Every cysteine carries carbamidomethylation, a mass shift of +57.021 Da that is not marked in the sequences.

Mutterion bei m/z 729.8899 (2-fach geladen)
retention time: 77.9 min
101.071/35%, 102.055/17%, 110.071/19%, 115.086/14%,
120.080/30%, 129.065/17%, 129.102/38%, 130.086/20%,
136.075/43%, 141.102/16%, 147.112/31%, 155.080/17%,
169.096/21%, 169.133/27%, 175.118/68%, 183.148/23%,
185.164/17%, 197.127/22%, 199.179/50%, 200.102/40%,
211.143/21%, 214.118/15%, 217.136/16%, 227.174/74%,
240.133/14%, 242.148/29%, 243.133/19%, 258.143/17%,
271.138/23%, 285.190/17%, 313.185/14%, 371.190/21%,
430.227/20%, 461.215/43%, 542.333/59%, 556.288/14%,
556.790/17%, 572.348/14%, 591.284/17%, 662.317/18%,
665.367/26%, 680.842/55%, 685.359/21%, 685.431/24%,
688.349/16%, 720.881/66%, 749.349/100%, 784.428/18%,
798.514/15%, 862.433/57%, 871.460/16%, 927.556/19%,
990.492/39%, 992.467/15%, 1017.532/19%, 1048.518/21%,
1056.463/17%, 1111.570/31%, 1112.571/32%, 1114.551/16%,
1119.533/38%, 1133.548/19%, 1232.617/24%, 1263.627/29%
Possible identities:
  EMDREILINVAR: very high, 99%
Monoisotopic mass: 1457.7660 Da
Backbone bonds with an ion: 8 of 11
Measured neutral mass: 1457.765 Da
Residues whose order the peaks leave open: M2-D3, I8-N9, V10-A11
Fragment assignments: y1 at 175.12 | precursor-H2O²⁺ at 720.88 | y9²⁺ at 542.33 | y11²⁺ at 665.37 | y6 at 685.43 | y8 at 927.56 | a1 at 102.06 | b9 at 1114.55 | y7 at 798.51 | y5 at 572.35

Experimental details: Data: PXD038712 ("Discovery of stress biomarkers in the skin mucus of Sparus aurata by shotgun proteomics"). Sample species: Sparus aurata. Experimental condition: material: skin mucus; treatment: hypoxia. Cleaved with trypsin. MS/MS acquired on Q Exactive.